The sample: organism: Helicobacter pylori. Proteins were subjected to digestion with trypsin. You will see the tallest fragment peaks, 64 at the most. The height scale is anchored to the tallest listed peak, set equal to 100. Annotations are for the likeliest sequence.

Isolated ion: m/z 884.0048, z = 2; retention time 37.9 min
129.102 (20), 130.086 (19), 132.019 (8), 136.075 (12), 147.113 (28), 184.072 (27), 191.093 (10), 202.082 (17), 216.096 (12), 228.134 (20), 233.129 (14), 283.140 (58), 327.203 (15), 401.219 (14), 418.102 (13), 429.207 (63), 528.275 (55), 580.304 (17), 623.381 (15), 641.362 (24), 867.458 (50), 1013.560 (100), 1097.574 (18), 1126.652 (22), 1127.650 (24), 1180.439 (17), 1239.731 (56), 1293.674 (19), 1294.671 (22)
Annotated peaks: 147.113 (y1 +K); 1013.560 (y9); 1126.652 (y10 +L); 1239.731 (y11 +L); 202.082 (b2 +[Carbamidomethyl]-GS); 429.207 (b4 +VQ); 528.275 (b5 +V); 641.362 (b6 +L); 129.102 (y1-H2O); 130.086 (y1-NH3); 184.072 (b2-H2O); 283.140 (b3-H2O); 228.134 (int VQ); 327.203 (int VQV); 1127.650 (y10 iso1)
Candidates:
  [Carbamidomethyl]-GSVQVLLPVNKDEAIK [about even]